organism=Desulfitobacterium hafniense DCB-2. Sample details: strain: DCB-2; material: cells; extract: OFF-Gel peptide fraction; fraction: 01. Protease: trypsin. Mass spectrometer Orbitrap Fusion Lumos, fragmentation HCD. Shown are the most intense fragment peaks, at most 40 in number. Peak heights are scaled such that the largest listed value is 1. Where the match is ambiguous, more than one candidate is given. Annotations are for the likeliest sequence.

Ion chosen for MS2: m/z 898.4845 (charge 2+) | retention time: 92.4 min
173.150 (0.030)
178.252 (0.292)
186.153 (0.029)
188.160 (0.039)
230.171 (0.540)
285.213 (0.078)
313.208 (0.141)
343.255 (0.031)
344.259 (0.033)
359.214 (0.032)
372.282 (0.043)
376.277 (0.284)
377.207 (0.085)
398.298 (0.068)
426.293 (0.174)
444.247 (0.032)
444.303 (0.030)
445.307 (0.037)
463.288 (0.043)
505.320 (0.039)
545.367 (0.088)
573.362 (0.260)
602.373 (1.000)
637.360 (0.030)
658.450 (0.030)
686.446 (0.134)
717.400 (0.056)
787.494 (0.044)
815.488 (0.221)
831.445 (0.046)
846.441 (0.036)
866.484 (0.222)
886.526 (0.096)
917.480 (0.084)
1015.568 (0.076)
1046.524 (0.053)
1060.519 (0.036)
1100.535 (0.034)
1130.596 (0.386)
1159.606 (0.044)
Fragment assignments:
376.277 → y1 +K[+229.1629]
505.320 → y2 +E
602.373 → y3 +P
717.400 → y4 +D
846.441 → y5 +E
917.480 → y6 +A
1046.524 → y7 +E
1159.606 → y8 +L
377.207 → b1 +[+229.1629]-M[+15.9949]
637.360 → b3 +LF
426.293 → b2-CH4SO
573.362 → b3-CH4SO
686.446 → b4-CH4SO
815.488 → b5-CH4SO
886.526 → b6-CH4SO
1015.568 → b7-CH4SO
1130.596 → b8-CH4SO
866.484 → precursor-CH4SO²⁺
230.171 → cleaved tag
Best candidate: [+229.1629]-M[+15.9949]LFLEAEDPEK[+229.1629]
Confidence in the match: 99%
Elemental formula: C75[13C]8H132N14[15N]2O25S | Calculated monoisotopic mass: 1794.9479 Da | Error: +3.6 ppm | Cleavages seen: 9 of 10 | Species: Desulfitobacterium hafniense | Measured neutral mass: 1794.954 Da | Order taken from the database: L2-F3